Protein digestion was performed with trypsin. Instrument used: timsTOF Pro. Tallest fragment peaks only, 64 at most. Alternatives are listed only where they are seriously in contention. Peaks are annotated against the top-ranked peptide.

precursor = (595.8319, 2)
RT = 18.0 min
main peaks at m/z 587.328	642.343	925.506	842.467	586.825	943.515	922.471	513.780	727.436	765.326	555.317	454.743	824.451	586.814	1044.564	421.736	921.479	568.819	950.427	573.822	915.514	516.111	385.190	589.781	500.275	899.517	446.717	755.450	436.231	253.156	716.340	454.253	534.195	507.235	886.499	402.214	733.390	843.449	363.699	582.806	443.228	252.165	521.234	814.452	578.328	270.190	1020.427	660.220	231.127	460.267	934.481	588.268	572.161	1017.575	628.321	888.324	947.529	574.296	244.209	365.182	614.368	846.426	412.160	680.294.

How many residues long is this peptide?
11 amino acid residues.

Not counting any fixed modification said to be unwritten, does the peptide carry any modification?
No, none to report.

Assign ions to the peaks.
| m/z | ion |
|---|---|
| 436.231 | y4 |
| 921.479 | y9 |
| 270.190 | b2 |
| 555.317 | b5 |
| 642.343 | b6 |
| 755.450 | b7 |
| 842.467 | b8 |
| 421.736 | b8^2+ |
| 943.515 | b9 |
| 1044.564 | b10 |
| 824.451 | b8-H2O |
| 925.506 | b9-H2O |
| 513.780 | b10-H2O^2+ |
| 727.436 | a7 |
| 915.514 | a9 |
| 586.825 | prec-H2O^2+ |
| 587.328 | prec-NH3^2+ |

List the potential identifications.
{"LRPTSSISTTK": "near certain, 99%"}

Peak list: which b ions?
b2, b5, b6, b7, b8, b9 and b10.

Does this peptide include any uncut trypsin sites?
No missed cleavages.

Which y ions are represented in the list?
y4 and y9.

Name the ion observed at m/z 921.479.
The peak at m/z 921.479 is y9: the last 9 residues (PTSSISTTK), charge 1+.